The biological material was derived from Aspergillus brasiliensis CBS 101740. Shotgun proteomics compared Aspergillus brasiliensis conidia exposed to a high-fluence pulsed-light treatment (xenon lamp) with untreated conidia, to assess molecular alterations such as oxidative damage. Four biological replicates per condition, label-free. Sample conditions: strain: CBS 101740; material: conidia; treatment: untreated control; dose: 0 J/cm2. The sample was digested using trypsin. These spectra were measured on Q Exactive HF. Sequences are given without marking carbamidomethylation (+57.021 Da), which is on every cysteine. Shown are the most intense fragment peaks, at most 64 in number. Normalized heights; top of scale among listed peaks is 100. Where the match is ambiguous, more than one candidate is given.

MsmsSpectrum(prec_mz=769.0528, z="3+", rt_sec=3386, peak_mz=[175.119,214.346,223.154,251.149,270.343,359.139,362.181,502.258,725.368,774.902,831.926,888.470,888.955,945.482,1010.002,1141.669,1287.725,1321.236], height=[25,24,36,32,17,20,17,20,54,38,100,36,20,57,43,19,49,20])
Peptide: ASQENLNVTFSLVRDETPER, highly likely, 90%
Mods: none
Calculated mass: 2304.1346 Da
Backbone bonds with an ion: 8 of 19
Neutral mass: 2304.137 Da
Order taken from the database: A1-Q3, T9-E16, T17-E19
Interpreted peaks:
175.119 y1
502.258 y4
725.368 y12++
774.902 y13++
831.926 y14++
888.470 y15++
945.482 y16++
1010.002 y17++